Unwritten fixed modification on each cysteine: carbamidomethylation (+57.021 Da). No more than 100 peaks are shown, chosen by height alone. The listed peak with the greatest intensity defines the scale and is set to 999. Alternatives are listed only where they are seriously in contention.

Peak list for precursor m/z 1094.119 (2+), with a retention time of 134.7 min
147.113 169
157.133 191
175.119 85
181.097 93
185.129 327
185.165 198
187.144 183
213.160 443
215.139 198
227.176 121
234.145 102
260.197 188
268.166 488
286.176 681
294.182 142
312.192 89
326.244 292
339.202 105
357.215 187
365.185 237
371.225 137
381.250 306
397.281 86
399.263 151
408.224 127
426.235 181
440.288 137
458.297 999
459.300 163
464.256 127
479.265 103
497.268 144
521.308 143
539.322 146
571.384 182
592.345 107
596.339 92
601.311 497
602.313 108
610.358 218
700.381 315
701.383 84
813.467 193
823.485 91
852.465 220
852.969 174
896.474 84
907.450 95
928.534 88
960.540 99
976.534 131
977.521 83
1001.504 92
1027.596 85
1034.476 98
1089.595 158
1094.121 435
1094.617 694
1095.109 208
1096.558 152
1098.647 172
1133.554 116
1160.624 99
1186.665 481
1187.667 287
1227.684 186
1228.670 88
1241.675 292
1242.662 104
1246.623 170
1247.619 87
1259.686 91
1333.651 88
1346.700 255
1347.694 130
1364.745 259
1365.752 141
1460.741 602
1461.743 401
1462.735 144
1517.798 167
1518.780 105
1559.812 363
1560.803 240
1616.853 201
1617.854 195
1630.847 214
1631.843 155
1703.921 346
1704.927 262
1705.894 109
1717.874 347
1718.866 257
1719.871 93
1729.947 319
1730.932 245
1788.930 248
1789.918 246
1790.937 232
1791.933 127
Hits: {"VLLASPELHEAVEEVLPTLK": "near certain"}
Elemental formula: C100H167N23O31 | Calculated monoisotopic mass: 2186.2198 Da | Intensity explained: 38% | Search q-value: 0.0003 | Protein: Long-chain fatty acid transport protein 2 (Slc27a2, P97524) | Observed mass: 2186.223 Da
Assignments: 458.297 = y4 | 1094.617 = precursor^2+i | 213.160 = b2 | 1094.121 = precursor^2 | 1703.921 = y15 | 1729.947 = b16 | 326.244 = b3 | 1241.675 = b12-18 | 1704.927 = y15+i | 1364.745 = y12 | 852.465 = y15^2 | 1616.853 = b15 | 185.165 = a2 | 1617.854 = b15+i | 260.197 = y2 | 1227.684 = y11 | 571.384 = y5 | 852.969 = y15^2+i | 1098.647 = y10 | 147.113 = y1 | 1517.798 = b14 | 459.300 = y4+i | 1089.595 = b10 | 294.182 = int LPT-18 | 1365.752 = y12+i | 440.288 = y4-18 | 960.540 = b9 | 1160.624 = b11 | 823.485 = b8 | 1259.686 = b12 | 312.192 = int LPT | 928.534 = y8 | 397.281 = b4 | 1027.596 = y9

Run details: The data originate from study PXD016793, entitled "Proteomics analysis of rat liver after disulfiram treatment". Source organism: Rattus norvegicus. Cleavage enzyme: trypsin. Mass spectrometer: Q Exactive. Fragmentation method: HCD.